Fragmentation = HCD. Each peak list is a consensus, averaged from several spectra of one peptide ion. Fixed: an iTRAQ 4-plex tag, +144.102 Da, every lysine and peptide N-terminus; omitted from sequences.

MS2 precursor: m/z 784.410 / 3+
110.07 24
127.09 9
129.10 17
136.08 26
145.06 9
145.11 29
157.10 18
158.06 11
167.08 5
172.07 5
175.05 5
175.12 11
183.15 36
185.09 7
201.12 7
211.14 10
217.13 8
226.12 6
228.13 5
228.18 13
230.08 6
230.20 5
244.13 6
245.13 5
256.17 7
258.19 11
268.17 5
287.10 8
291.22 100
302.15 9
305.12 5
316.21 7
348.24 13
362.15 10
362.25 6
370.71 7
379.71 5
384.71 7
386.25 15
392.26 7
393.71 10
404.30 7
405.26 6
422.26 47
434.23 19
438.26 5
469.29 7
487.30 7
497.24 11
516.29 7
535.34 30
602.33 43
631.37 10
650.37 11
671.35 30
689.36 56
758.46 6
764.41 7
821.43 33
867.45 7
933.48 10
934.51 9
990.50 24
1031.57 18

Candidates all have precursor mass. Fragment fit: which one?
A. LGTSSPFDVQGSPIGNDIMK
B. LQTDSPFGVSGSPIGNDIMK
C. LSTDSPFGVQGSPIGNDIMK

Choice B, LQTDSPFGVSGSPIGNDIMK.

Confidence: near certain
Peak annotations:
- 129.10: GV-CO internal
- 145.06: SG internal
- 145.11: intact tag
- 157.10: GV internal
- 167.08: SP-H2O internal
- 172.07: GN internal
- 183.15: PI-CO internal
- 185.09: SP internal
- 211.14: PI internal
- 217.13: PF-CO internal
- 226.12: GVS-H2O internal
- 230.08: ND internal
- 230.20: a1+
- 244.13: GVS internal
- 245.13: PF internal
- 258.19: b1+
- 268.17: PIG internal
- 287.10: GND internal
- 291.22: y1+
- 302.15: PFG internal
- 386.25: b2+
- 422.26: y2+
- 469.29: b3-H2O+
- 487.30: b3+
- 497.24: PIGND internal
- 516.29: y8++
- 535.34: y3+
- 602.33: b4+
- 650.37: y4+
- 671.35: b5-H2O+
- 689.36: b5+
- 764.41: y5+
- 821.43: y6+
- 933.48: b7+
- 934.51: y7+
- 990.50: b8+
- 1031.57: y8+